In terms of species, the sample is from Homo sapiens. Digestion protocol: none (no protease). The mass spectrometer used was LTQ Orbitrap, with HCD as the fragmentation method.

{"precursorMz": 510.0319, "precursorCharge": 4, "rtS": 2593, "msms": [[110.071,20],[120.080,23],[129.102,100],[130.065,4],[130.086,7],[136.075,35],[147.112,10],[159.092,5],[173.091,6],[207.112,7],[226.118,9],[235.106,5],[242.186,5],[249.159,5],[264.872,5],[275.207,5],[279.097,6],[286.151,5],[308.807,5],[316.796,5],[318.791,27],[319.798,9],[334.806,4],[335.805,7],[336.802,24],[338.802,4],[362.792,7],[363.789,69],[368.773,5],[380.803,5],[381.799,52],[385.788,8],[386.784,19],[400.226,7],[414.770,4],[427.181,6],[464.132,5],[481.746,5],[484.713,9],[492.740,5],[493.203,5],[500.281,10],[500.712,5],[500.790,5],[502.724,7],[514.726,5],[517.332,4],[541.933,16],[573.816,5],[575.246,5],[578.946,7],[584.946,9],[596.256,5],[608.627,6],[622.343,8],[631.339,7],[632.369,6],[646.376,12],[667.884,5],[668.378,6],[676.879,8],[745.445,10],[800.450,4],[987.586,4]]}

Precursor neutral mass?
The calculation (m/z − 1.00728) × 4 returns 2036.098 Da.

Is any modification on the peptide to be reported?
No modification to report.

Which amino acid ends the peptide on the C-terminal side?
It is lysine (K).

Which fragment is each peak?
[(147.112, "y1"), (275.207, "y2"), (517.332, "y4"), (646.376, "y5"), (745.445, "y6"), (987.586, "y8"), (632.369, "y10^2"), (667.884, "y11^2"), (575.246, "b5"), (129.102, "y1-H2O"), (130.086, "y1-NH3"), (427.181, "b4-NH3"), (136.075, "imm(Y)")]

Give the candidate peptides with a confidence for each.
KEDAMKAYINKVEELKK 0.99

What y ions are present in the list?
y1, y2, y4, y5, y6, y8, y10 and y11.

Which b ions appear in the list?
b5.

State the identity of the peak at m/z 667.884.
The ion y11^2 accounts for m/z 667.884: the last 11 residues (AYINKVEELKK), charge 2+.

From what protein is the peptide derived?
Acyl-CoA-binding protein (DBI, P07108), residues 67 to 83.